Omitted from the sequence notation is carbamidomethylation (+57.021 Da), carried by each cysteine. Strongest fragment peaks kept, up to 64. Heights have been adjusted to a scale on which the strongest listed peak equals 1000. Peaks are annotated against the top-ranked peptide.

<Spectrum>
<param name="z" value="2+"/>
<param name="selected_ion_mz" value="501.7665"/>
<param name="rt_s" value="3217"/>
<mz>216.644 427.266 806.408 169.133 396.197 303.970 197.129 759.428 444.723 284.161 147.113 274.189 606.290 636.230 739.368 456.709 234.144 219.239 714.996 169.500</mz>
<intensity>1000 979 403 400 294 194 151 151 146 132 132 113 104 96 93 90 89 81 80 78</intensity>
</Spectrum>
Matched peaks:
ion	m/z
y_1 +K	147.113
y_2 +S	234.144
y_5 +WAD	606.290
y_7 +SL	806.408
b_2 +PV	197.129
b_3 +S	284.161
a_2	169.133
Sequence: PVSLWADSK
How sure: very strong, 99%
Formula: C46H71N11O14
Monoisotopic mass: 1001.5182 Da
Precursor mass error: +0.3 ppm
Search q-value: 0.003
From protein: Branched-chain-amino-acid aminotransferase (bcat1, Q6PC10)
Precursor neutral mass: 1001.518 Da
Residues the ladder does not order: P1-V2, W5-D7

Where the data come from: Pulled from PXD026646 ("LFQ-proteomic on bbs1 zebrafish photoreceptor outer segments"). Organism(s): Danio rerio. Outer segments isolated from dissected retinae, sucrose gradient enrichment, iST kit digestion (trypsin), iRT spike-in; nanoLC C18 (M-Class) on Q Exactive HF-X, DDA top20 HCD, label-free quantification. Conditions of this sample: material: photoreceptor outer segments (retina); genotype: bbs1 knockout; time: adult, 5 months; extract: sucrose gradient enriched outer segments. The proteins were cleaved with trypsin. MS2 fragmentation method: HCD.